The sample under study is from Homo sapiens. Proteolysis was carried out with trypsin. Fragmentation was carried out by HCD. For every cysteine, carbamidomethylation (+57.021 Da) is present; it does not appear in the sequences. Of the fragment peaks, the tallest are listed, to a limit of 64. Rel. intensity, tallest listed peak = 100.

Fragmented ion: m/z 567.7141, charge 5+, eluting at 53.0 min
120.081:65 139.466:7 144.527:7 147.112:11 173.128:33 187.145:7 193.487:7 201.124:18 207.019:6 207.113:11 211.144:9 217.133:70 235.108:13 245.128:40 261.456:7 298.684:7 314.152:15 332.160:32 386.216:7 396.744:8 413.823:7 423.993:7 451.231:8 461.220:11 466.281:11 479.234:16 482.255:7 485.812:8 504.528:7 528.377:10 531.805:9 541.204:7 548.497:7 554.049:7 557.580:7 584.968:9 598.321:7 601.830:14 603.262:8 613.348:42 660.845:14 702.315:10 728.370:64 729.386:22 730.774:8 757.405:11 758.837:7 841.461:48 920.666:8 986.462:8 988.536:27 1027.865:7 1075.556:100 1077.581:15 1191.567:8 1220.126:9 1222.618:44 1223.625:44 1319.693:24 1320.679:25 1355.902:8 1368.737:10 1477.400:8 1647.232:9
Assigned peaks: y1 +K (147.112), y3 +YR (466.281), y4 +F (613.348), y5 +D (728.370), y6 +I (841.461), y7 +F (988.536), y8 +S (1075.556), y9 +F (1222.618), y10 +P (1319.693), b4 (386.216), b12++ (601.830), IS-CO internal (173.128), IS internal (201.124), FS-CO internal (207.113), LP internal (211.144), PF-CO internal (217.133), FS internal (235.108), PF internal (245.128), PFS-H2O internal (314.152), PFS internal (332.160), immonium F (120.081), y9 isotope (1223.625)
Interpretation: RTAGPHRAGALNISLPFSFIDFYRK
Probability correct: 90%
Not ruled out: none
Molecular formula: C131H200N38O33
Error: +7.1 ppm
Bonds covered: 11 of 24
Source protein: Heat shock 70 kDa protein 12B (HSPA12B, Q96MM6)
Residues: 396-420
Organism: Homo sapiens
Precursor neutral mass: 2833.534 Da